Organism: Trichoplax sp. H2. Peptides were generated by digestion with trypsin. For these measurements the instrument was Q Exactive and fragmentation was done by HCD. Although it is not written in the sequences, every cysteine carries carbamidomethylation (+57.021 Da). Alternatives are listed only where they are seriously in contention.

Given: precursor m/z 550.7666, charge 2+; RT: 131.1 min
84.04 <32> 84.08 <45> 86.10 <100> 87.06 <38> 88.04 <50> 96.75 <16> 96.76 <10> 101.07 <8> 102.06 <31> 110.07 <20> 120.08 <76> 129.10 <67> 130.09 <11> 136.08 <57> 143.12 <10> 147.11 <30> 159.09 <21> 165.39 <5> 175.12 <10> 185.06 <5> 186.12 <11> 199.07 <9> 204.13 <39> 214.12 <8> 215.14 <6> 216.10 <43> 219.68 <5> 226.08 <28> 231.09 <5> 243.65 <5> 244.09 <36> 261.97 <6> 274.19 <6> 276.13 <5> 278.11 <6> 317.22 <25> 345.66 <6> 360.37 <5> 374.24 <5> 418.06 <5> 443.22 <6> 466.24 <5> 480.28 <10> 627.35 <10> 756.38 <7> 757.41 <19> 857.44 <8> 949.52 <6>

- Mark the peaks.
  y1 +K 147.11 | y2 +G 204.13 | y3 +L 317.22 | y4 +Y 480.28 | y5 +F 627.35 | y7 +TE 857.44 | b2 +NE 244.09 | y1-H2O 129.10 | y1-NH3 130.09 | y2-H2O 186.12 | b2-H2O 226.08 | a1 87.06 | a2 216.10 | immonium E-H2O 84.04 | immonium K-NH3 84.08 | immonium L/I 86.10 | immonium E 102.06 | immonium F 120.08 | immonium Y 136.08

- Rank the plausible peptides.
  NETEFYLGK - firm